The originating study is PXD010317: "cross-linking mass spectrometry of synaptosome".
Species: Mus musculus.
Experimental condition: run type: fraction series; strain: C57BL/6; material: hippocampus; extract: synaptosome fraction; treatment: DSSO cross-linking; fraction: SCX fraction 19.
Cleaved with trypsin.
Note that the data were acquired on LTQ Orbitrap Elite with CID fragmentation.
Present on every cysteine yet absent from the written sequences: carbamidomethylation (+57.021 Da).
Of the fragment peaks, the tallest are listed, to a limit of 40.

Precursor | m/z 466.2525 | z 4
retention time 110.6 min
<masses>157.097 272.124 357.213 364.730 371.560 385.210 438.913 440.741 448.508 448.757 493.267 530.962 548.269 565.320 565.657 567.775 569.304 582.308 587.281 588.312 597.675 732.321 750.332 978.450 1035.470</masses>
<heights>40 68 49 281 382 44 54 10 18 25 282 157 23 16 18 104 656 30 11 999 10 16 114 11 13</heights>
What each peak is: 157.097 b2 | 272.124 b3 | 357.213 a4 | 364.730 y6(2+) | 371.560 y9(3+) | 385.210 b4 | 438.913 y11(3+) | 493.267 y12(3+) | 530.962 y13(3+) | 548.269 b5 | 567.775 b10(2+) | 569.304 y14(3+) | 587.281 b11-H2O(2+) | 588.312 y15(3+) | 732.321 b7-H2O | 750.332 b7
Peptide matches:
* VGDLYSDLRDGRNLLR - highly likely
PTMs: none
Calculated mass: 1860.9806 Da
Error: +0.2 ppm
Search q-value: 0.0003
From protein: Spectrin beta chain (Sptbn2, Q68FG2)
Position in protein: 78-93
Protein's organism: Mus musculus
Neutral mass: 1860.981 Da